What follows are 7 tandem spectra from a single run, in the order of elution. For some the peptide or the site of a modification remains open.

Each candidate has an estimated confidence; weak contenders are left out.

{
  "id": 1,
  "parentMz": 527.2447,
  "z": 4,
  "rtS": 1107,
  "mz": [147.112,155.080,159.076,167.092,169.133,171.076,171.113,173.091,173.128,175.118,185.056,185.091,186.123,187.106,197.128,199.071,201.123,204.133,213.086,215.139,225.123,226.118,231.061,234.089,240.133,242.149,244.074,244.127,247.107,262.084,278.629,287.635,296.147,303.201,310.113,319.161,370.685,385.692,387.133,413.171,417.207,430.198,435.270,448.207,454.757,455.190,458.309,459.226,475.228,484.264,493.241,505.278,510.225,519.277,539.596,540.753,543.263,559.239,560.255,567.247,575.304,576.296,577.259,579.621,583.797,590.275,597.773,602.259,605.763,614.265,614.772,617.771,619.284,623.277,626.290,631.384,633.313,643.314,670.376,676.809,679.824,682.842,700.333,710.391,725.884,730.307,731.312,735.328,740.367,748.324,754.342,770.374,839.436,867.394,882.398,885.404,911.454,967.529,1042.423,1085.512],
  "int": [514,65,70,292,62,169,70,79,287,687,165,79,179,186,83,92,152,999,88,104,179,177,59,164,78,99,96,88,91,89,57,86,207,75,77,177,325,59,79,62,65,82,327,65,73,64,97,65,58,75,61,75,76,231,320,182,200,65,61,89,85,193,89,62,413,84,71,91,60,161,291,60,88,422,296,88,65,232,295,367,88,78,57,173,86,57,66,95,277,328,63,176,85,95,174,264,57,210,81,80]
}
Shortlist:
1. GNKDGFEIC(cam)TVDH(cam)KEDGK (moderate, 70%)
Matched peaks: 147.112 -> y1; 186.123 -> y2-H2O; 187.106 -> y2-NH3; 204.133 -> y2; 319.161 -> y3; 385.692 -> y6++; 430.198 -> y4-H2O; 448.207 -> y4; 455.190 -> b5-NH3; 543.263 -> y9++; 567.247 -> DH(cam)KE internal; 576.296 -> y5; 602.259 -> b6-NH3; 614.772 -> y10-NH3++; 619.284 -> b6; 623.277 -> y10++; 679.824 -> y11++; 730.307 -> b7-H2O; 735.328 -> y12-H2O++; 748.324 -> b7; 770.374 -> y6; 867.394 -> y7-H2O; 885.404 -> y7; 1085.512 -> y9

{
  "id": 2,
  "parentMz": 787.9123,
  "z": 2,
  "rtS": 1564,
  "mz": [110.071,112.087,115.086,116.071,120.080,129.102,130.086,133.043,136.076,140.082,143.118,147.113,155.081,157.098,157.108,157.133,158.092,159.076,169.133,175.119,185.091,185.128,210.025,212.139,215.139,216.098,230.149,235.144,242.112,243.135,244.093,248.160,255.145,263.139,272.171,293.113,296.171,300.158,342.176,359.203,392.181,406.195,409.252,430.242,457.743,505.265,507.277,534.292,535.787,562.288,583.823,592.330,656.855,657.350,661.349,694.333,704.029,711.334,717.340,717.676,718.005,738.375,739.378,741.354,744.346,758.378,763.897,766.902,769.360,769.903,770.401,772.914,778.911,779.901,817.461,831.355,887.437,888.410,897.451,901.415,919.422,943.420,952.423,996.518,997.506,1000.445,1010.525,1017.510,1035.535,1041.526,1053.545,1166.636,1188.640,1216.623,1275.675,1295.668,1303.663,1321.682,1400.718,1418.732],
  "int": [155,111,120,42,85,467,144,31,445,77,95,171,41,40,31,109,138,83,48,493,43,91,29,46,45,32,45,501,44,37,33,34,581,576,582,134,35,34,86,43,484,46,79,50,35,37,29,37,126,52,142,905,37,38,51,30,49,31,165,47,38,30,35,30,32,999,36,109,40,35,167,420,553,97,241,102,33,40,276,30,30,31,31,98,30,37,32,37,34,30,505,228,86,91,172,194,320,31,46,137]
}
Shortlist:
1. VYELGVRPGSSASPR (high, 90%)
Elemental formula: C68H111N21O22 | Bond coverage: 11 of 14
Matched peaks: 112.087 -> immonium R-NH3; 129.102 -> GV-CO internal; 136.076 -> immonium Y; 155.081 -> PG internal; 157.098 -> GV internal; 157.108 -> y1-H2O; 158.092 -> y1-NH3; 159.076 -> SA internal; 175.119 -> y1; 185.091 -> SP internal; 215.139 -> EL-CO internal; 235.144 -> a2; 242.112 -> PGS internal; 243.135 -> EL internal; 255.145 -> y2-NH3; 263.139 -> b2; 272.171 -> y2; 293.113 -> YE internal; 342.176 -> y3-NH3; 359.203 -> y3; 392.181 -> b3; 406.195 -> YEL internal; 430.242 -> y4; 457.743 -> y9++; 505.265 -> b4; 507.277 -> y10++; 534.292 -> a5; 535.787 -> y11++; 562.288 -> b5; 583.823 -> y12-NH3++; 592.330 -> y12++; 656.855 -> y13++; 661.349 -> b6; 738.375 -> y14++; 741.354 -> y8-NH3; 758.378 -> y8; 778.911 -> precursor-H2O++; 817.461 -> b7; 897.451 -> y9-NH3; 996.518 -> y10-NH3; 1041.526 -> b10-NH3; 1053.545 -> y11-NH3; 1166.636 -> y12-NH3; 1188.640 -> a12; 1216.623 -> b12; 1275.675 -> a13; 1295.668 -> y13-NH3; 1303.663 -> b13; 1400.718 -> b14

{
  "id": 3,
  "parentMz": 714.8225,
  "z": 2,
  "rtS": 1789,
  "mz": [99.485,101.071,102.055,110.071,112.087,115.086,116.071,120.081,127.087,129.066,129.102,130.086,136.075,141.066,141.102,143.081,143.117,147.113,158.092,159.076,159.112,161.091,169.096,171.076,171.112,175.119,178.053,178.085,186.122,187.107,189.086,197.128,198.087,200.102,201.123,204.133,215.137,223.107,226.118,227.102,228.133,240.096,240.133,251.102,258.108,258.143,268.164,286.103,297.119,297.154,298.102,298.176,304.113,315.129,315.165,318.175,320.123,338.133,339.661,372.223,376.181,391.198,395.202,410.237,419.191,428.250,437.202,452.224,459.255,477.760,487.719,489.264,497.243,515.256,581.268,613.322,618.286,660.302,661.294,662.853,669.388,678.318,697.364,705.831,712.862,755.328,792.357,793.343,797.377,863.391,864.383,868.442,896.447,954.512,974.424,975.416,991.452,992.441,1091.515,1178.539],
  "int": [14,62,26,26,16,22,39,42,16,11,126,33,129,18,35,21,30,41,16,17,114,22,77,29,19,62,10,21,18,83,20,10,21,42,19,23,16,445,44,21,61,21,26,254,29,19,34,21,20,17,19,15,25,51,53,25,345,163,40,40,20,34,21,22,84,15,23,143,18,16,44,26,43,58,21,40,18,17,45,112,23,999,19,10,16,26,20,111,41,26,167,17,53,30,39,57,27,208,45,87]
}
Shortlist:
1. SYSVQAN(deam)PEGGRY (very high, 99%)
Elemental formula: C61H89N17O23 | Bond coverage: 9 of 12
Matched peaks: 101.071 -> immonium Q; 102.055 -> immonium E; 112.087 -> immonium R-NH3; 136.075 -> immonium Y; 159.112 -> SV-CO internal; 169.096 -> SV-H2O internal; 187.107 -> SV internal; 200.102 -> QA internal; 223.107 -> a2; 227.102 -> PE internal; 228.133 -> VQ internal; 251.102 -> b2; 297.154 -> SVQ-H2O internal; 315.129 -> QAN(deam) internal; 315.165 -> SVQ internal; 320.123 -> b3-H2O; 338.133 -> b3; 339.661 -> y6++; 395.202 -> y3; 419.191 -> b4-H2O; 437.202 -> b4; 452.224 -> y4; 487.719 -> y9-H2O++; 497.243 -> PEGGR internal; 581.268 -> y5; 618.286 -> b6-H2O; 660.302 -> y6-H2O; 661.294 -> y6-NH3; 678.318 -> y6; 793.343 -> y7; 864.383 -> y8; 974.424 -> y9-H2O; 975.416 -> y9-NH3; 992.441 -> y9; 1091.515 -> y10; 1178.539 -> y11

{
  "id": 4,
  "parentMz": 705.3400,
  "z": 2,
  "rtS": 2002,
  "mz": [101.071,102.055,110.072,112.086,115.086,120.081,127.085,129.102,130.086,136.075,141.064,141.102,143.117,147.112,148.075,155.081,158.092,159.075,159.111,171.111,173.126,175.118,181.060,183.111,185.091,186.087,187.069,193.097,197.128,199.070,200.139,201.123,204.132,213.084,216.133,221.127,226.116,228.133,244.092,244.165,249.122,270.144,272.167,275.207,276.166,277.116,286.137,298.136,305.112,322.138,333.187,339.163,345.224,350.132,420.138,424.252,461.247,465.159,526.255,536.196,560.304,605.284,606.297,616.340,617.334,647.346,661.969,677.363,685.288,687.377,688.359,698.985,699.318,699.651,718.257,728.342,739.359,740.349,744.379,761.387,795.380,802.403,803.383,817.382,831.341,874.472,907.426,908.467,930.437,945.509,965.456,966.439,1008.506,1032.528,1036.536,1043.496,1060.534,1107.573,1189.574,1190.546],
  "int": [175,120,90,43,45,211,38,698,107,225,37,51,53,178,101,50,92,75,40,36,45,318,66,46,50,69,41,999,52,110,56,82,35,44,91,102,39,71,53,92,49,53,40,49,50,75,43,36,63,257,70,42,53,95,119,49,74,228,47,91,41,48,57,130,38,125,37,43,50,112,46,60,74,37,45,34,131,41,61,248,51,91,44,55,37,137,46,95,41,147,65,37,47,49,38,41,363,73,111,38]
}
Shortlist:
1. (cam)-YEDALNSVQSAR (high, 85%)
Elemental formula: C58H92N18O23 | Bond coverage: 9 of 11
Matched peaks: 101.071 -> immonium Q; 102.055 -> immonium E; 112.086 -> immonium R-NH3; 136.075 -> immonium Y; 158.092 -> y1-NH3; 175.118 -> y1; 193.097 -> a1; 322.138 -> a2; 333.187 -> y3; 350.132 -> b2; 461.247 -> y4; 465.159 -> b3; 536.196 -> b4; 647.346 -> y6; 761.387 -> y7; 874.472 -> y8; 945.509 -> y9; 1043.496 -> y10-NH3; 1060.534 -> y10; 1189.574 -> y11

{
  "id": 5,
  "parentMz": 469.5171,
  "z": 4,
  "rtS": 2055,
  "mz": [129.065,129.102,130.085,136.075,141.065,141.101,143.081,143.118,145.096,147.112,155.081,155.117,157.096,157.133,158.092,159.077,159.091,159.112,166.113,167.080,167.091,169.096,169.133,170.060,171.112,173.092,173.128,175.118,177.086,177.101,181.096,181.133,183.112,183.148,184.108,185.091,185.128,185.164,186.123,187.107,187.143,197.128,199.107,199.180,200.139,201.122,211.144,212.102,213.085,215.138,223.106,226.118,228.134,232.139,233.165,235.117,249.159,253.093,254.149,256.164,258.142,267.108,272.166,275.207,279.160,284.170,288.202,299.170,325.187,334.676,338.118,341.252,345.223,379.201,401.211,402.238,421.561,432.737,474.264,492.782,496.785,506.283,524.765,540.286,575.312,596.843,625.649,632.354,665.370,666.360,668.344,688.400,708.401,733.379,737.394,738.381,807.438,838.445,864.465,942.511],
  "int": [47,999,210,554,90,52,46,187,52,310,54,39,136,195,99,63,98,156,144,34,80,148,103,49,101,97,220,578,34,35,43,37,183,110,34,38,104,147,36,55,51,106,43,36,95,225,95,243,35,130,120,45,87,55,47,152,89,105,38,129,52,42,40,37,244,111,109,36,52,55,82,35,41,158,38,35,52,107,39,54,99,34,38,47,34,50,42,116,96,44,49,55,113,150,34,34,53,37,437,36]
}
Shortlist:
1. ISSPNLASLKPVH(cam)EGIR (moderate, 70%)
Matched peaks: 158.092 -> y1-NH3; 173.128 -> a2; 175.118 -> y1; 183.112 -> b2-H2O; 201.122 -> b2; 288.202 -> y2; 299.170 -> NLA internal; 325.187 -> PNL internal; 334.676 -> y5++; 345.223 -> y3; 432.737 -> y7++; 474.264 -> y4; 496.785 -> y8++; 596.843 -> y10++; 632.354 -> y11++; 668.344 -> y5; 864.465 -> y7

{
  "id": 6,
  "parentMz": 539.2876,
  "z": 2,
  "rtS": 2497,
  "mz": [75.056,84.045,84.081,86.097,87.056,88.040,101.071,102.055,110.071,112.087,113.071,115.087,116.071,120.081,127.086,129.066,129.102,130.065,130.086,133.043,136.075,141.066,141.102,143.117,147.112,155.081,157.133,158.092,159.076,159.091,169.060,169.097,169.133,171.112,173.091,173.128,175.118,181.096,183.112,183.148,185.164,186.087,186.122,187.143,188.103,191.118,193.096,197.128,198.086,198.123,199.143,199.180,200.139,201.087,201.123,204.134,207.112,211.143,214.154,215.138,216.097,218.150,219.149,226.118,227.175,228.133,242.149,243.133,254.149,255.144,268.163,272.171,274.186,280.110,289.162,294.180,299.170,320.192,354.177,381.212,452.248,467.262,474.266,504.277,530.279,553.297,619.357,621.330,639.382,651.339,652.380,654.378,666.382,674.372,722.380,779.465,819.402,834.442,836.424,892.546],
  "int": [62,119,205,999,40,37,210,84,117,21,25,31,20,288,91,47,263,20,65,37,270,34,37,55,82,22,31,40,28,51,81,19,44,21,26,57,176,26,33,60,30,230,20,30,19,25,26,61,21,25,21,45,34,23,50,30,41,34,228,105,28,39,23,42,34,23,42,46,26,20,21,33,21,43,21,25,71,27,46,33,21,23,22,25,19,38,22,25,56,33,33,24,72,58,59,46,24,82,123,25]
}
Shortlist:
1. (cam)-ALNAFSIER (moderate, 70%)
Matched peaks: 84.045 -> immonium E-H2O; 86.097 -> immonium L/I; 87.056 -> immonium N; 101.071 -> a1; 102.055 -> immonium E; 112.087 -> immonium R-NH3; 120.081 -> immonium F; 129.066 -> b1; 158.092 -> y1-NH3; 175.118 -> y1; 214.154 -> a2; 242.149 -> b2; 299.170 -> LNA internal; 504.277 -> y4; 530.279 -> precursor-H2O++; 651.339 -> y5; 722.380 -> y6; 819.402 -> y7-NH3; 836.424 -> y7

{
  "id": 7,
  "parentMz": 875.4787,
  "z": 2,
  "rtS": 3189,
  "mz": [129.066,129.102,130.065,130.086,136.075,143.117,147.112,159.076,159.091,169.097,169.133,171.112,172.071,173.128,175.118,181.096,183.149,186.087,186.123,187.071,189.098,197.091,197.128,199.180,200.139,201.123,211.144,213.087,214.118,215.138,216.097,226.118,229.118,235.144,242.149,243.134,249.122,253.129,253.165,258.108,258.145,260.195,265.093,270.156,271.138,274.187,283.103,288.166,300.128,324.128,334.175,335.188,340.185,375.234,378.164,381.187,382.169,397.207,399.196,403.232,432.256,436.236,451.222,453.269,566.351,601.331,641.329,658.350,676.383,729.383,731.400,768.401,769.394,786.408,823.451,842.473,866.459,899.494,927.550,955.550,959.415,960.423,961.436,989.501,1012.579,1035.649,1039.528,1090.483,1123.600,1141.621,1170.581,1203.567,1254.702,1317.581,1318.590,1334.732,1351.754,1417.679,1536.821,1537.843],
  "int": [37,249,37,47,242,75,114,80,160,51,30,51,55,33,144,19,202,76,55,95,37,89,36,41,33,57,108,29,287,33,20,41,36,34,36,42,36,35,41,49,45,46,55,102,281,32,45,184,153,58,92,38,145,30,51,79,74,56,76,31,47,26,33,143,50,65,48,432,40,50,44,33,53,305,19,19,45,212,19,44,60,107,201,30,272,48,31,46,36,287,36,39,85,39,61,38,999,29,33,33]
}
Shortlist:
1. VNGQPIELIQPE(cam)SLR (moderate, 65%)
Matched peaks: 172.071 -> NG internal; 173.128 -> SL-CO internal; 175.118 -> y1; 183.149 -> PI-CO internal; 186.087 -> GQ internal; 186.123 -> a2; 197.091 -> b2-NH3; 201.123 -> SL internal; 211.144 -> PI internal; 214.118 -> b2; 215.138 -> IE-CO internal; 226.118 -> QP internal; 242.149 -> IQ internal; 243.134 -> IE internal; 253.129 -> b3-H2O; 271.138 -> b3; 300.128 -> NGQ internal; 340.185 -> PIE internal; 375.234 -> y3; 381.187 -> b4-H2O; 382.169 -> b4-NH3; 399.196 -> b4; 453.269 -> PIEL internal; 566.351 -> PIELI internal; 641.329 -> y5-NH3; 658.350 -> y5; 676.383 -> y11++; 731.400 -> y12-H2O++; 768.401 -> y6-H2O; 786.408 -> y6; 899.494 -> y7; 1012.579 -> y8; 1123.600 -> y9-H2O; 1141.621 -> y9; 1254.702 -> y10; 1334.732 -> y11-NH3; 1351.754 -> y11; 1536.821 -> y13

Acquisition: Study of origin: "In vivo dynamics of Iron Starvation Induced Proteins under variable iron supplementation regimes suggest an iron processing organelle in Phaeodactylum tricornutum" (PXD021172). The sample analysed here came from Phaeodactylum tricornutum. Conditions of this sample: material: cells. Digestion of the proteins employed trypsin. Instrument: Q Exactive Plus.